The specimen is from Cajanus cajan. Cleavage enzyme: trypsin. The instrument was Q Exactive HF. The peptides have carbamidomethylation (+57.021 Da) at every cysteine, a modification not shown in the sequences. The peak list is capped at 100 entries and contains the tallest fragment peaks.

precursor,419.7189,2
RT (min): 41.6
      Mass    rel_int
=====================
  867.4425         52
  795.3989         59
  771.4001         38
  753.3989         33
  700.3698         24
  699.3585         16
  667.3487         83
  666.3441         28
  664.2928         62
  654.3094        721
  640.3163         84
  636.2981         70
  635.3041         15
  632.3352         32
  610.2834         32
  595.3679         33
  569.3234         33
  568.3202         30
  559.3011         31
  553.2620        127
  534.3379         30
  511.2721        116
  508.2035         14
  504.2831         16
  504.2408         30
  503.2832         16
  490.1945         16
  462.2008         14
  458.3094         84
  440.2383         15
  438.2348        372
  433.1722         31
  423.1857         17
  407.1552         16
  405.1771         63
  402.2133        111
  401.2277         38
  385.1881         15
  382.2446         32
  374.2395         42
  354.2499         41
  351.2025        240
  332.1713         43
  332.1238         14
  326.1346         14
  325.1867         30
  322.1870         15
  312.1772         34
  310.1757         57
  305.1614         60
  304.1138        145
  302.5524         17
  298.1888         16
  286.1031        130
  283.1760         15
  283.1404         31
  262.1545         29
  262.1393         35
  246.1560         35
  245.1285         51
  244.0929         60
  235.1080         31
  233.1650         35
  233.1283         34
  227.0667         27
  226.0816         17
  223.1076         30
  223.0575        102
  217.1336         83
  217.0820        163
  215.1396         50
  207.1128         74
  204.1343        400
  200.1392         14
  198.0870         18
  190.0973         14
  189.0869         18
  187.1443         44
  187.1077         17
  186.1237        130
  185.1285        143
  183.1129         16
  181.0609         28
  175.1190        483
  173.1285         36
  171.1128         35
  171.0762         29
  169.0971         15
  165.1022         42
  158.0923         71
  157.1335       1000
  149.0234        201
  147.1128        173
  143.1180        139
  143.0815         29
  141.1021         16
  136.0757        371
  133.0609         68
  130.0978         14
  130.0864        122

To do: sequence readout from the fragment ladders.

In neutral form, the 2+ precursor at m/z 419.7189 has a mass of 837.423 Da.

We read the y series from the C-terminus, starting from water plus a proton (19.018):
y1 147.1128: +128.0950 = K
y2 204.1343: +57.0215 = G
y3 351.2025: +147.0682 = F
y4 438.2348: +87.0323 = S
y5 553.2620: +115.0272 = D
y6 654.3094: +101.0474 = T
End of the y ladder to MH+: 184.12 = a mass that would fit A + L/I

b-ion ladder, read starting at the N-terminus, from a single proton (1.007):
b2 185.1285: +184.1212 = a mass that would fit A + L/I
b(n) 635.3041: +450.1756 = an unread stretch
Step from the final b ion to the whole peptide (MH+ - H2O): 185.12 = a mass that would fit G + K

These singly charged ions give only part of the sequence: {184.1212}TDSFGK.

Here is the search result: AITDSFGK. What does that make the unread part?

AI weighs 184.121, for the gap of 184.1212.
Whole peptide: calculated 837.423 Da, measured 837.423.

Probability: 99%
Matched peaks: 147.1128 y1, 204.1343 y2, 351.2025 y3, 438.2348 y4, 553.2620 y5, 654.3094 y6, 185.1285 b2, 635.3041 b6, 130.0864 y1-NH3, 186.1237 y2-H2O, 187.1077 y2-NH3, 636.2981 y6-H2O, 157.1335 a2, 187.1443 IT-CO internal, 189.0869 TD-CO internal, 207.1128 SF-CO internal, 215.1396 IT internal, 217.0820 TD internal, 235.1080 SF internal, 286.1031 TDS-H2O internal, 304.1138 TDS internal, 407.1552 DSFG internal